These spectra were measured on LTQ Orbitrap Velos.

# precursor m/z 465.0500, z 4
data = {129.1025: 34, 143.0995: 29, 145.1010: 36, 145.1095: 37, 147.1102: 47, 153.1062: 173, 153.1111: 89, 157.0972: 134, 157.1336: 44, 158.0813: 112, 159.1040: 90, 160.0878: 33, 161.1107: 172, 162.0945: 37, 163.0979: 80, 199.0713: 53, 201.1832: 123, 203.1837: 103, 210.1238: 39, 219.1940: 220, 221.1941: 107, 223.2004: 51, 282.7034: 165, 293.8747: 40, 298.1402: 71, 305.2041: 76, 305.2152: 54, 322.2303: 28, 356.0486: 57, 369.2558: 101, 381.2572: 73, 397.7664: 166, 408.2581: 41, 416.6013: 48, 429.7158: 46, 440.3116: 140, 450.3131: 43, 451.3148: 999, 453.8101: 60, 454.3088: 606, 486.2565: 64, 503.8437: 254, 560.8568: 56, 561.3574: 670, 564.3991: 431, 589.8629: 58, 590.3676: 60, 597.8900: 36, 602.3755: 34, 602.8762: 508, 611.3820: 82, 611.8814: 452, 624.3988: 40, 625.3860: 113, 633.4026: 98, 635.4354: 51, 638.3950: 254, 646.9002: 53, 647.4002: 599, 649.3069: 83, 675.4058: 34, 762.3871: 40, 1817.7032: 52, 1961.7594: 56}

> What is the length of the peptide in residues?
9 residues.

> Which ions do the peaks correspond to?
{"y1": 451.3148, "b5²⁺": 561.3574, "b3²⁺": 454.3088, "b7²⁺": 647.4002, "b6-H2O²⁺": 602.8762, "b6²⁺": 611.8814, "y2": 564.3991, "b4²⁺": 503.8437, "b7-H2O²⁺": 638.3950, "b2²⁺": 397.7664, "y2²⁺": 282.7034, "b1²⁺": 369.2558, "cleaved tag": 305.2152, "y3": 635.4354}

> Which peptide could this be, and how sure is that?
[+304.2054]-K[+304.2054]GIVDTALK[+304.2054]
Match confidence: 0.99

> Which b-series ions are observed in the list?
b1, b2, b3, b4, b5, b6 and b7.

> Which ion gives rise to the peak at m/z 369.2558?
The identity of the m/z 369.2558 peak is b1²⁺: the first residue (K), charge 2+.